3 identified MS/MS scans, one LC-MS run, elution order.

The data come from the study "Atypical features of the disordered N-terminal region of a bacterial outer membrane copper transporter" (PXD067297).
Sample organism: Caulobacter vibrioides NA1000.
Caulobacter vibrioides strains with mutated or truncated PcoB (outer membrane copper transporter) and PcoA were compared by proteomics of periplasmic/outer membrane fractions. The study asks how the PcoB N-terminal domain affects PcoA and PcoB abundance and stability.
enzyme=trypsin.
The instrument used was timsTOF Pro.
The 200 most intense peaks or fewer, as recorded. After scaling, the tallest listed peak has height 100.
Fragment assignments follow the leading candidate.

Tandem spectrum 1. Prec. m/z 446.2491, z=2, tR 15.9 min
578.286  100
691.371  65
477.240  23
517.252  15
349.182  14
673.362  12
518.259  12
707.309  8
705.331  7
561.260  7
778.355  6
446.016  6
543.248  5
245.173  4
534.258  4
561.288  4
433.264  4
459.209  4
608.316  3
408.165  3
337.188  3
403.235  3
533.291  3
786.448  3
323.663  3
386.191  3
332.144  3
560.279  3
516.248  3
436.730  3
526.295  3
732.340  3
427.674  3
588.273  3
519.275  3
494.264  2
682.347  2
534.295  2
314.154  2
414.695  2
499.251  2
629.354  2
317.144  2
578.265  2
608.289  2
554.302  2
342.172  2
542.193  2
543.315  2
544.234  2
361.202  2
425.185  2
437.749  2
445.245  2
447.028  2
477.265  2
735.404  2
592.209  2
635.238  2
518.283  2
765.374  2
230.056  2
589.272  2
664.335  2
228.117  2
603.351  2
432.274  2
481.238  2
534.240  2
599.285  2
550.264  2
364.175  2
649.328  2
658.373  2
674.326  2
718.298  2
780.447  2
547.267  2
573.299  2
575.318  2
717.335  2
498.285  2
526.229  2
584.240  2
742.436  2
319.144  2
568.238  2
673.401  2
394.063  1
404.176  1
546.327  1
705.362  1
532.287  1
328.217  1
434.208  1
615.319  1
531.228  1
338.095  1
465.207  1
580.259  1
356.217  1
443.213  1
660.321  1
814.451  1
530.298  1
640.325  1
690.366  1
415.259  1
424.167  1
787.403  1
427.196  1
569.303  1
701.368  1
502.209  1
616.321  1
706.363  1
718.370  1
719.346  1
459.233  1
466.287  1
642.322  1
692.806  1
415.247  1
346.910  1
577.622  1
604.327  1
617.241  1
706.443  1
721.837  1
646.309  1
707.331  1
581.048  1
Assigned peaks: 349.182 is y3 +SSR, 477.240 is y4 +Q, 578.286 is y5 +T, 691.371 is y6 +I, 543.315 is b5, 459.233 is y4-H2O, 560.279 is y5-H2O, 561.260 is y5-NH3, 673.362 is y6-H2O, 337.188 is y6-H2O 2+, 786.448 is y7-H2O, 317.144 is int(TQS), 404.176 is int(TQSS)
Proposed peptides: {"SLITQSSR": "high"}
Neutral mass: 890.484 Da

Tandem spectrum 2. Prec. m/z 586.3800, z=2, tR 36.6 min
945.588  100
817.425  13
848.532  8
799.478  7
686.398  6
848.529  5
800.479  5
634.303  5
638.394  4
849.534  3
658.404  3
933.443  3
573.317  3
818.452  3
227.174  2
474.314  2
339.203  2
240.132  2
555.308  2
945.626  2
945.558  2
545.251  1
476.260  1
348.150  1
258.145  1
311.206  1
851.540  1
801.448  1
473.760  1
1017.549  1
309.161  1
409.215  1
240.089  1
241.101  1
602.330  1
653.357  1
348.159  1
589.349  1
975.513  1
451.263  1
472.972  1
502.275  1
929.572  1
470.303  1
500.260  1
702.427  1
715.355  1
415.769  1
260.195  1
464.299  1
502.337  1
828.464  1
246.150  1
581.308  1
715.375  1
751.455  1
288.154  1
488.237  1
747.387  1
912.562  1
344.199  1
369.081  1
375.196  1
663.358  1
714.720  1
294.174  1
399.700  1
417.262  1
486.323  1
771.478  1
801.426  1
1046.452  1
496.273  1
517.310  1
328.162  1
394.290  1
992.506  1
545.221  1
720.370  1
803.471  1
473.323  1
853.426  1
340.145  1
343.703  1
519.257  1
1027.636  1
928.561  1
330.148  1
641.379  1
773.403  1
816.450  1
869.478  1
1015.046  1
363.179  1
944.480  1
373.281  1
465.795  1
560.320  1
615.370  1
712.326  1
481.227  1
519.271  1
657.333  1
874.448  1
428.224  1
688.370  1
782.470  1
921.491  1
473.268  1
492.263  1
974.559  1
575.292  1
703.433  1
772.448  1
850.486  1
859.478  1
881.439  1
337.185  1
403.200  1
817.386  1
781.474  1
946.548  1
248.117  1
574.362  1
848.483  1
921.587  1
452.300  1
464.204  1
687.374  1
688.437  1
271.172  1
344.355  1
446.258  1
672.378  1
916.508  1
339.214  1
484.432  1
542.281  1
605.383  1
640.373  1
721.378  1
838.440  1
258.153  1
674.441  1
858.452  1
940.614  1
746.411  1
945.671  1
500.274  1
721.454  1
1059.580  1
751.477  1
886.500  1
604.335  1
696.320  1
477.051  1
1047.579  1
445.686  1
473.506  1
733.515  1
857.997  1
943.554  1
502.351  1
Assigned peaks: 260.195 is y2 +LK, 373.281 is y3 +L, 638.394 is y6 +HGA, 751.477 is y7 +L, 848.532 is y8 +P, 945.588 is y9 +P, 227.174 is b2 +LI, 799.478 is b8, 912.562 is b9 +L, 928.561 is y9-NH3, 781.474 is b8-H2O, 771.478 is a8, 476.260 is int(PLHGA), 502.275 is int(PPLHG), 800.479 is b8 isotope, 849.534 is y8 isotope
Proposed peptides: {"LIPPLHGALLK": "fairly high"}
Neutral mass: 1170.745 Da

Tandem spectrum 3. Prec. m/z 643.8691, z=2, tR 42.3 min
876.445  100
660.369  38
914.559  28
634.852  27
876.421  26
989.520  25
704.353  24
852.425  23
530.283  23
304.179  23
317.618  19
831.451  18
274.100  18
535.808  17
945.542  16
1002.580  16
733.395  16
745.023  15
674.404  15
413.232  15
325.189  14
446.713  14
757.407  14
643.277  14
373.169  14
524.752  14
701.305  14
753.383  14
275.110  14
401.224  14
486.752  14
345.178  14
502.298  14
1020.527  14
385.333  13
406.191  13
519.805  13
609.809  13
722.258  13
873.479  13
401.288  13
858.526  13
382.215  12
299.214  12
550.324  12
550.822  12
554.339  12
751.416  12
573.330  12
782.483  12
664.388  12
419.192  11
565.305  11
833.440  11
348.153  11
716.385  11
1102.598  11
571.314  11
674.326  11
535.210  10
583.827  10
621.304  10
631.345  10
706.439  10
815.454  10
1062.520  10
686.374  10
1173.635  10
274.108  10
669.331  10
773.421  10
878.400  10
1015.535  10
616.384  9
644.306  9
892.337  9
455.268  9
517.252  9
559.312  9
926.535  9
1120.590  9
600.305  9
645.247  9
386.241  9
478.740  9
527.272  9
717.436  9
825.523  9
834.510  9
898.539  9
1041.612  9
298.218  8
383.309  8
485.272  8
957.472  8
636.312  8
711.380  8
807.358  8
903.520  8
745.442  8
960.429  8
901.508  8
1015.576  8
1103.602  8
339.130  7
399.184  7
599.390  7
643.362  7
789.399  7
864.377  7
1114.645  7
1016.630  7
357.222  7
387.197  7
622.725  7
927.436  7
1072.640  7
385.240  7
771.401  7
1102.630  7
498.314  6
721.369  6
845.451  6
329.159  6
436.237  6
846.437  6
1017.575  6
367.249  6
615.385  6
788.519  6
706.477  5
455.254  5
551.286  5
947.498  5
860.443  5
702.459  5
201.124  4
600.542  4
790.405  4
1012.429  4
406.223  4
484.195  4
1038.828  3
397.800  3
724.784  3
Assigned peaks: 502.298 is y4, 573.330 is y5 +A, 660.369 is y6 +S, 789.399 is y7 +E, 876.445 is y8 +S, 989.520 is y9 +L, 1102.598 is y10 +L, 1173.635 is y11 +A, 298.218 is b3 +IAL, 485.272 is y4-NH3, 771.401 is y7-H2O, 486.752 is y9-NH3 2+, 634.852 is parent-H2O 2+, 790.405 is y7 isotope, 1103.602 is y10 isotope
Proposed peptides: {"IALLSESADLVR": "high"}
Neutral mass: 1285.724 Da